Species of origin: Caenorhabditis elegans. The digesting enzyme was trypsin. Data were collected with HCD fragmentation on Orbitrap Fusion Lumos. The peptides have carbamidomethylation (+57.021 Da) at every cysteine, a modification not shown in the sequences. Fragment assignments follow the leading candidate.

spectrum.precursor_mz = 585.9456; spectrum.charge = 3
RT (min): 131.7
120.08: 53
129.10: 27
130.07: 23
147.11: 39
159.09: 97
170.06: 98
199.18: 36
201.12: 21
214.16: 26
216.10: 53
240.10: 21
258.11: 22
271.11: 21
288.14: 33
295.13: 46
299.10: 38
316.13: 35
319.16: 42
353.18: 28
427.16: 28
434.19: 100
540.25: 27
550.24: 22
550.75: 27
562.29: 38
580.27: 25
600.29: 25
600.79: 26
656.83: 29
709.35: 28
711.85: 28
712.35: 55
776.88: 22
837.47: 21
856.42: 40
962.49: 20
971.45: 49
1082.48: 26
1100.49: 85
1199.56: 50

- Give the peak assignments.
  147.11	y1
319.16	y3
434.19	y4
562.29	y5
709.35	y6
856.42	y7
971.45	y8
1100.49	y9
550.75	y9 2+
1199.56	y10
600.29	y10 2+
656.83	y11 2+
316.13	b2
129.10	y1-H2O
1082.48	y9-H2O
711.85	y12-H2O 2+
712.35	y12-NH3 2+
427.16	b3-NH3
540.25	b4-NH3
288.14	a2
580.27	precursor-NH3 3+
240.10	int. EQ-H2O
258.11	int. EQ
120.08	imm(F)
159.09	imm(W)
600.79	y10 2+ isotope

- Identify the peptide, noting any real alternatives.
  WEQLVEDFFKN[+0.9840]GDK, very strong, 99%

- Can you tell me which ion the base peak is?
  The ion at m/z 434.19 is y4, corresponding to the last 4 residues (NGDK), charge 1+.